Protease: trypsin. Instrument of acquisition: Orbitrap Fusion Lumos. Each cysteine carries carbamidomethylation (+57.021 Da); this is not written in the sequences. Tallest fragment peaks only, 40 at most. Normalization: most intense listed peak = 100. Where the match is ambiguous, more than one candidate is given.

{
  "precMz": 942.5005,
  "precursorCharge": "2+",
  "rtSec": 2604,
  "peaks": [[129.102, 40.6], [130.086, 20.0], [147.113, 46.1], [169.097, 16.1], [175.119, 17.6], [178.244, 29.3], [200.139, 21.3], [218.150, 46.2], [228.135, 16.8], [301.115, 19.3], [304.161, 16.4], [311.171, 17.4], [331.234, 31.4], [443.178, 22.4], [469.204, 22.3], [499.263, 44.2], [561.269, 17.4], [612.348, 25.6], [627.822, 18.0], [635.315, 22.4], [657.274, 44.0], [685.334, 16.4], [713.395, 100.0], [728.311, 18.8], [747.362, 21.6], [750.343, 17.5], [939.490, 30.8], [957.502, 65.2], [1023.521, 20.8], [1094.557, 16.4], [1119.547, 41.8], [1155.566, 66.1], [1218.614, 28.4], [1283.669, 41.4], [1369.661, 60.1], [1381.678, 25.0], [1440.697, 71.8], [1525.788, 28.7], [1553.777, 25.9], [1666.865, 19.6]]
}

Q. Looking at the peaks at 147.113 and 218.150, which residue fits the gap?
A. A gap of 71.037 fits alanine (A), residue mass 71.037.

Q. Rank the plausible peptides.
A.
1. NRIDLTPETDVDAILAK - 0.90

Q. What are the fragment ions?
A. b6 713.395, b13 1440.697, b10 1155.566, b12 1369.661, y2 218.150, y1 147.113, b4 499.263, int(PETDVD) 657.274, y1-H2O 129.102, y3 331.234, b8 939.490, a14 1525.788, b14 1553.777, b5 612.348, int(PETD) 443.178, y2-H2O 200.139, b9-NH3 1023.521, y1-NH3 130.086, b15 1666.865, b11++ 627.822, b12++ 685.334

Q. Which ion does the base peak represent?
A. That peak, m/z 713.395, is b6: the first 6 residues (NRIDLT), charge 1+.

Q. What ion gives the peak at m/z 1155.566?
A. Peak m/z 1155.566 -> b10: the first 10 residues (NRIDLTPETD), charge 1+.

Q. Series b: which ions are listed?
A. b4, b5, b6, b8, b10, b11, b12, b13, b14 and b15.